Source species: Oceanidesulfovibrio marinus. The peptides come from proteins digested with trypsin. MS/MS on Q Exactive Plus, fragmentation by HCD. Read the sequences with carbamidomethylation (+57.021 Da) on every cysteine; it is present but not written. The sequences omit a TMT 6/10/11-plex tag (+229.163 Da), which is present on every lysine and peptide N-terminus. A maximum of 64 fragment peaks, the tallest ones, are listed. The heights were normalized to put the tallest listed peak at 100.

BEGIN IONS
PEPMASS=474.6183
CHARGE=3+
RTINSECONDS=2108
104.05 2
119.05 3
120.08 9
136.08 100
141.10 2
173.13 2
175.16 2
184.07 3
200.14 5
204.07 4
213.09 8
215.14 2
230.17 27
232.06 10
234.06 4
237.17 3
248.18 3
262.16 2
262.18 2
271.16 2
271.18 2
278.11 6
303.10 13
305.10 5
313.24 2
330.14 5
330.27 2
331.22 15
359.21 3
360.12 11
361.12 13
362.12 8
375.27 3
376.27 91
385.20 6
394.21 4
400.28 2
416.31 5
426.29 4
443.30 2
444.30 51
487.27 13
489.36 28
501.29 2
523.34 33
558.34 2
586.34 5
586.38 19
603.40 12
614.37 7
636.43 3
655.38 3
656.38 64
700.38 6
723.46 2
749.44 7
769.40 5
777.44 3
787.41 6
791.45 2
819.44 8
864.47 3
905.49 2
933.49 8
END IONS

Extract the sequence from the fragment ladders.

Given a precursor m/z of 474.6183 and a charge of 3+, the neutral mass equals 1420.833 Da.

y-ion series, C-terminus onward, starting at 19.018 (water plus a proton):
y1 376.27: +357.25 = K(+229.16)
y2 489.36: +113.09 = L/I
y3 603.40: +114.04 = N
Mass difference, last y ion to MH+: 818.44 = an unread stretch

From the N-terminus, the b series, with one proton (1.007) as its origin:
b1 331.22: +330.21 = T with the terminal +229.16
b2 444.30: +113.08 = L/I
b4 656.38: +212.08 = a gap that may be D + P (this step gives no order)
b5 819.44: +163.06 = Y
b6 933.49: +114.05 = N
Whole peptide (MH+, less water) minus the last b ion: 470.34 = a gap that may be K(+229.16) + L/I (this step gives no order)

Reading, N- to C-terminus: TL[gap 212.08]YNLK (unresolved stretches are given as masses). Mass does not tell L from I, so L stands for either.

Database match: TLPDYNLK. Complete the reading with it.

PD weighs 212.080, for the gap of 212.08.
The peptide's calculated mass is 1420.833 Da.

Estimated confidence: secure, 99%
Labelled peaks: 136.08 is immonium Y, 376.27 is y1, 656.38 is b4, 444.30 is b2, 523.34 is b3-H2O, 489.36 is y2, 230.17 is intact tag, 586.38 is y3-NH3, 331.22 is b1, 603.40 is y3, 819.44 is b5, 933.49 is b6, 213.09 is int. PD, 749.44 is y4-NH3, 278.11 is int. YN, 416.31 is a2, 426.29 is b2-H2O, 864.47 is y5-NH3, 905.49 is a6, 791.45 is a5
Probably mixed in: EQVNSLFK (3+, m/z 474.95): 487.27 is b2, 586.34 is b3, 636.43 is y3, 700.38 is b4, 723.46 is y4, 787.41 is b5